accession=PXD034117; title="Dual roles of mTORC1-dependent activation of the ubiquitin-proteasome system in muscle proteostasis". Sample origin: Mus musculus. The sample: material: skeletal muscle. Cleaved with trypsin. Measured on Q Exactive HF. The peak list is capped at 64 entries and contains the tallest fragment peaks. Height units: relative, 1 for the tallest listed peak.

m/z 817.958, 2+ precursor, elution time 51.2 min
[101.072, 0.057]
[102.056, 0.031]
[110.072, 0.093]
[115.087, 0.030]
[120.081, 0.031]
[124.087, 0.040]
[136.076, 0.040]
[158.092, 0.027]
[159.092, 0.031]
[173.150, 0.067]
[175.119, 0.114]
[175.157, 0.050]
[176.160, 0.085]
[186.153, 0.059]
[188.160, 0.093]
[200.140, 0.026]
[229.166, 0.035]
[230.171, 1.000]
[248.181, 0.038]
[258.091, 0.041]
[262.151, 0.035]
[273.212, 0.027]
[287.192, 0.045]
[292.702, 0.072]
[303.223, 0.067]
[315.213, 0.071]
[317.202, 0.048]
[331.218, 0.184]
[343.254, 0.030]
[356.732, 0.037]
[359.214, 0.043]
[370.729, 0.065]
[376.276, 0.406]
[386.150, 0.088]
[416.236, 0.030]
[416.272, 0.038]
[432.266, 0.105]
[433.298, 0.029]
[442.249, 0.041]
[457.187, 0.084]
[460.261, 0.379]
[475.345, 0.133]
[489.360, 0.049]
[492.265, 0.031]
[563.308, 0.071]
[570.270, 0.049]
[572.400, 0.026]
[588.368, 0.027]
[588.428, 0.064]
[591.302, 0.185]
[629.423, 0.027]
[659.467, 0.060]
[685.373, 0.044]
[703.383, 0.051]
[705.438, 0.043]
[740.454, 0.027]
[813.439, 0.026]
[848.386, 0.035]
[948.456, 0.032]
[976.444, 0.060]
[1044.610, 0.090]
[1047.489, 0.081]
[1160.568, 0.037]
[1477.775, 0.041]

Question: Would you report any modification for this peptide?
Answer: Yes, it has a TMT 6/10/11-plex tag on the N-terminus, carbamidomethylation on C5 and a TMT 6/10/11-plex tag on K10.

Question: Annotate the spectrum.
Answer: 376.276 y(1), 475.345 y(2), 588.428 y(3), 659.467 y(4), 1044.610 y(7), 331.218 b(1), 460.261 b(2), 591.302 b(3), 848.386 b(5), 976.444 b(6), 1047.489 b(7), 1160.568 b(8), 442.249 b(2)-H2O, 303.223 a(1), 432.266 a(2), 563.308 a(3), 948.456 a(6), 386.150 PC[Carbamidomethyl]Q internal, 457.187 PC[Carbamidomethyl]QA internal, 570.270 PC[Carbamidomethyl]QAL internal, 101.072 Imm-Q, 102.056 Imm-E, 230.171 intact tag

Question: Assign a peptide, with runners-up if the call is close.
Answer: {"[TMT6plex]-TEMPC[Carbamidomethyl]QALVK[TMT6plex]": 0.99}

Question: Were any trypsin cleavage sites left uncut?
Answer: None were missed.